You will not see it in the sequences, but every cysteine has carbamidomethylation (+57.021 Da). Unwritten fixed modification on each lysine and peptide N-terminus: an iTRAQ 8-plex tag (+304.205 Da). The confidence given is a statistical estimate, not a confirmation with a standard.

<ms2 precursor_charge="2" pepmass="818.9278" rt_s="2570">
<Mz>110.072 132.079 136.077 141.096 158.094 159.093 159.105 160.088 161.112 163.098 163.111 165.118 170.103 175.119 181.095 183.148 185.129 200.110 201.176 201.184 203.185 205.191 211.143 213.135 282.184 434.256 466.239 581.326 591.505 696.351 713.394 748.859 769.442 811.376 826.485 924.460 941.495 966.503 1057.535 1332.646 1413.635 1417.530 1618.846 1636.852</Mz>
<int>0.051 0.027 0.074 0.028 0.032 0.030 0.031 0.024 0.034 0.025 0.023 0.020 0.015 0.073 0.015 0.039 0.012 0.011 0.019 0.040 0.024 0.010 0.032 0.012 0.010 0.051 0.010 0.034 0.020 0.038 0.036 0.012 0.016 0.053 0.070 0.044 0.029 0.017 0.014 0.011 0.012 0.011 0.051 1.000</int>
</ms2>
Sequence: EFDDLPLAEQR [secure, 99%]
Share of listed intensity explained: 66% | Cleavages seen: 6 of 10 | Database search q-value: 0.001 | From protein: Sarcoplasmic/endoplasmic reticulum calcium ATPase 1 (Atp2a1, Q8R429) | Position in protein: 657-667 | Protein's organism: Mus musculus
Peak identities:
175.12	y1 +R
713.39	y6
826.49	y7 +L
941.50	y8 +D
434.26	b1 +E
581.33	b2 +F
696.35	b3 +D
811.38	b4 +D
924.46	b5 +L
158.09	y1-NH3
1636.85	precursor
282.18	internal PLA

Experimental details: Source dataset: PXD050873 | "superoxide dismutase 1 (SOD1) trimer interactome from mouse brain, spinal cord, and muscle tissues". The sample is from Mus musculus. Conditions of this sample: genotype: wild type; material: skeletal muscle; extract: bead-bound proteins from SOD1 pull-down. Protease: trypsin. Note that the instrument was 5800 TOF/TOF.